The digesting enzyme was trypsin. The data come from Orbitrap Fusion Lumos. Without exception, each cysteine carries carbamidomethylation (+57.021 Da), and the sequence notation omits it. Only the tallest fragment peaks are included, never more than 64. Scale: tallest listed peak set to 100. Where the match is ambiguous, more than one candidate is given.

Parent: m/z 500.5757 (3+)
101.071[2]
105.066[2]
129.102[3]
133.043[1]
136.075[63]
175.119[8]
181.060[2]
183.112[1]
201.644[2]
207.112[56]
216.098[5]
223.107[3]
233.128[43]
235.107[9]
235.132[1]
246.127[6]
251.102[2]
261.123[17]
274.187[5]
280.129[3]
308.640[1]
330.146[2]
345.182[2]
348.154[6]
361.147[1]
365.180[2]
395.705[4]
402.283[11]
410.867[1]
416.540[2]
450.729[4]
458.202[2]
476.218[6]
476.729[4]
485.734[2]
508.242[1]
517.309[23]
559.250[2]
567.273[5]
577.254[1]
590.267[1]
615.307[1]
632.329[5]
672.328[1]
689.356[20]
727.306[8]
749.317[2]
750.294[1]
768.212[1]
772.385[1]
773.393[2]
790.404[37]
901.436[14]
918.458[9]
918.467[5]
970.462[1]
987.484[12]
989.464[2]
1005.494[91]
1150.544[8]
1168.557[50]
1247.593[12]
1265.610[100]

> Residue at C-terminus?
R, that is, arginine.

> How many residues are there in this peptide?
Residue count: 13.

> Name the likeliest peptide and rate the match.
- AYPYSQTGDDKVR: very high

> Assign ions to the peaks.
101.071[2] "Q immonium"
105.066[2] "?"
129.102[3] "?"
133.043[1] "?"
136.075[63] "Y immonium"
175.119[8] "y1"
181.060[2] "?"
183.112[1] "?"
201.644[2] "y3++"
207.112[56] "a2"
216.098[5] "SQ internal"
223.107[3] "YS-CO internal"
233.128[43] "YP-CO internal"
235.107[9] "b2"
235.132[1] "?"
246.127[6] "?"
251.102[2] "YS internal"
261.123[17] "YP internal"
274.187[5] "y2"
280.129[3] "?"
308.640[1] "?"
330.146[2] "PYS-H2O internal"
345.182[2] "y6++"
348.154[6] "PYS internal"
361.147[1] "?"
365.180[2] "?"
395.705[4] "y7++"
402.283[11] "y3"
410.867[1] "?"
416.540[2] "?"
450.729[4] "y8-H2O++"
458.202[2] "?"
476.218[6] "?"
476.729[4] "?"
485.734[2] "?"
508.242[1] "?"
517.309[23] "y4"
559.250[2] "?"
567.273[5] "?"
577.254[1] "?"
590.267[1] "?"
615.307[1] "y5-NH3"
632.329[5] "y5"
672.328[1] "y6-NH3"
689.356[20] "y6"
727.306[8] "?"
749.317[2] "?"
750.294[1] "?"
768.212[1] "?"
772.385[1] "?"
773.393[2] "?"
790.404[37] "y7"
901.436[14] "y8-NH3"
918.458[9] "?"
918.467[5] "y8"
970.462[1] "?"
987.484[12] "y9-H2O"
989.464[2] "?"
1005.494[91] "y9"
1150.544[8] "y10-H2O"
1168.557[50] "y10"
1247.593[12] "y11-H2O"
1265.610[100] "y11"